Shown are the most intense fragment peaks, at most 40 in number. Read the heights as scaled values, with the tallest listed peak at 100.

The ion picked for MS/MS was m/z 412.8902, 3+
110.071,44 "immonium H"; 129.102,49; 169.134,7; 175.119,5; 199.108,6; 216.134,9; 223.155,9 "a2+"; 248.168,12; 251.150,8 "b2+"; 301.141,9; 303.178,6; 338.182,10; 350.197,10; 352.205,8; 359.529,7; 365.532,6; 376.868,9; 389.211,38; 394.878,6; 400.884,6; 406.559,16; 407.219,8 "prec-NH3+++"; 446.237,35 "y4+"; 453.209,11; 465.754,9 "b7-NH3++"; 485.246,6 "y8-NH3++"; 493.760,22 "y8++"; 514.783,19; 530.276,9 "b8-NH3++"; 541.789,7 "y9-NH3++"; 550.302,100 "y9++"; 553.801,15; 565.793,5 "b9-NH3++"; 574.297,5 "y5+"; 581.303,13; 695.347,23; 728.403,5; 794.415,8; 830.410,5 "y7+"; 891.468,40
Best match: HLRQQQREAA, 99%
Formula: C50H85N21O16
Calculated mass: 1235.6483 Da
Share of listed intensity explained: 43%
Backbone bonds with an ion: 5 of 9
Taxon: Homo sapiens
Measured neutral mass: 1235.649 Da
Residues the ladder does not order: R7-A10
Likely co-fragmented peptide: KSKPVNKDRY/3 at m/z 412.23, with b2+ 216.13, y2+ 338.18, y3+ 453.21, y4+ 581.30, y5+ 695.35, y6+ 794.42, y7+ 891.47

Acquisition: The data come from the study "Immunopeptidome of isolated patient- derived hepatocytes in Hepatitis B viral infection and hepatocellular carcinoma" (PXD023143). Organism: Homo sapiens. HLA-I immunoprecipitation from isolated hepatocytes; peptides eluted with 0.15% TFA, 10 kDa filtered, C18/HLB desalted; nanoLC (50 cm C18, 2 h gradient) on Orbitrap Fusion Lumos, positive mode, DDA with HCD fragmentation. Experimental condition: extract: HLA-I bound peptides (immunoprecipitation). Enzyme field: none; sample not digested. Setup: Orbitrap Fusion Lumos, HCD.